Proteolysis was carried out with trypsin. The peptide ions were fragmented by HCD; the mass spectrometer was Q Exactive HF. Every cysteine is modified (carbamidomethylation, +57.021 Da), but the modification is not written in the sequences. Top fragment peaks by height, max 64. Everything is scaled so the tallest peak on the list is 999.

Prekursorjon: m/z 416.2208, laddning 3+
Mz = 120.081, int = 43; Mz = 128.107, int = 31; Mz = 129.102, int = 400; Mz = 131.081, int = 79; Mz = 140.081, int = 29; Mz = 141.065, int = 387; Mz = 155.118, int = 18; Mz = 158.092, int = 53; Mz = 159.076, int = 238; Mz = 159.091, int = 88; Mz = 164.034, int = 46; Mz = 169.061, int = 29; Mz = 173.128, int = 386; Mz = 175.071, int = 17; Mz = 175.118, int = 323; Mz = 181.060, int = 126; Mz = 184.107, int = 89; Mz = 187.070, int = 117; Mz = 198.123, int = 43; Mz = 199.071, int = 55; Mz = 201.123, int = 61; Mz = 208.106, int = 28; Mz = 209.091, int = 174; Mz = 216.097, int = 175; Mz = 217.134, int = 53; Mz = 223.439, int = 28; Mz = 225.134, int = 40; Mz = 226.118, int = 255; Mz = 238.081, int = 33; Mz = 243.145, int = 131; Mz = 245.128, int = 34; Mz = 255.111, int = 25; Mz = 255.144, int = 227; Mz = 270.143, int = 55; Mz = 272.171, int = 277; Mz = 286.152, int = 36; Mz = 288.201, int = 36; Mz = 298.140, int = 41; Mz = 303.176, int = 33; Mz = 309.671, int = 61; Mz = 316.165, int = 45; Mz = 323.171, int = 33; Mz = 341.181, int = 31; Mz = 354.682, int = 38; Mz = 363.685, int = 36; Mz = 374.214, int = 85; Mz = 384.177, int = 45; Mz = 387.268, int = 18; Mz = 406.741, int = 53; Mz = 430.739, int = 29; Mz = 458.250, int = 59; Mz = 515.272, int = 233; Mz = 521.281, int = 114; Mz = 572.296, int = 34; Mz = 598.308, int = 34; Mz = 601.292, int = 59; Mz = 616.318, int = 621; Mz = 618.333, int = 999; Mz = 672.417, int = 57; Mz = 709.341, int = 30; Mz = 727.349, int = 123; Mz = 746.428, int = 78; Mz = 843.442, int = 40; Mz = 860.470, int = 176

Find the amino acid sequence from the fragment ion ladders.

Precursor (3+) at m/z 416.2208: neutral mass 1245.641 Da.

The y ladder begins at 19.018 (water plus a proton) and is read from the C-terminus:
y1 175.118: +156.100 = R
y2 303.176: +128.058 = Q
y3 374.214: +71.038 = A
y4 521.281: +147.067 = F
y5 618.333: +97.052 = P
y6 746.428: +128.095 = K
y7 860.470: +114.042 = N
Subtracting the last y ion from MH+: 386.18 = a gap that this step does not resolve

That gives [gap 386.18]NKPFAQR; these steps do not settle the rest.

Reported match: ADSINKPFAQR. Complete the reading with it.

386.18 = ADSI (calculated 386.180)
Whole peptide: calculated 1245.647 Da, measured 1245.641.

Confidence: 99%
Annotated peaks: imm(F) 120.081; y(1)-NH3 158.092; a(2) 159.076; b(2)-H2O 169.061; y(1) 175.118; b(2) 187.070; y(2)-NH3 286.152; y(2) 303.176; y(5)++ 309.671; int. PFA 316.165; b(7)-H2O++ 354.682; y(3) 374.214; y(7)++ 430.739; y(4) 521.281; y(5) 618.333; y(6) 746.428; y(7)-NH3 843.442; y(7) 860.470